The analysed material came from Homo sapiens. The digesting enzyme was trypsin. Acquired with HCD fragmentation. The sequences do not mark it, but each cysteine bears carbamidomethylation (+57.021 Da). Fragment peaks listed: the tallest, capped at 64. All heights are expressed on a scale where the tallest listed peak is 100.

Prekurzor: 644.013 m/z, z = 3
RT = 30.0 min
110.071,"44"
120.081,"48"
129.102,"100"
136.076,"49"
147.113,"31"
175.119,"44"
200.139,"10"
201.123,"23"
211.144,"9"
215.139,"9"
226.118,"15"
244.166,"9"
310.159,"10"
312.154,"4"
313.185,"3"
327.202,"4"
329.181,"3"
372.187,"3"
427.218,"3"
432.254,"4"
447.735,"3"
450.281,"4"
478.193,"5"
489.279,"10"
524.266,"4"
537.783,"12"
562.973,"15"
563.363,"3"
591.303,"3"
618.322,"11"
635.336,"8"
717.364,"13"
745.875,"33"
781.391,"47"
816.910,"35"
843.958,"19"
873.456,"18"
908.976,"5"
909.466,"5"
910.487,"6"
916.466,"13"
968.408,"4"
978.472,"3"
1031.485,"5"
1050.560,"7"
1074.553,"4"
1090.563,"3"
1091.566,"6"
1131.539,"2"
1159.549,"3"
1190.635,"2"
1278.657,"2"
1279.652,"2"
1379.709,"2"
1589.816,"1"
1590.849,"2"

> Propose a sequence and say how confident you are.
DKPPLTDIGVLYEGKER
Estimated confidence: 98%

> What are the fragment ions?
136.076	immonium Y
175.119	y1+
226.118	b2-H2O+
313.185	a3+
427.218	int(PLTD)
432.254	y3+
447.735	y7++
489.279	y4+
562.973	y15+++
618.322	y5+
635.336	b6-NH3+
781.391	y6+
843.958	y15++
1050.560	y9+
1278.657	y11+
1279.652	y11+ isotope
1379.709	y12+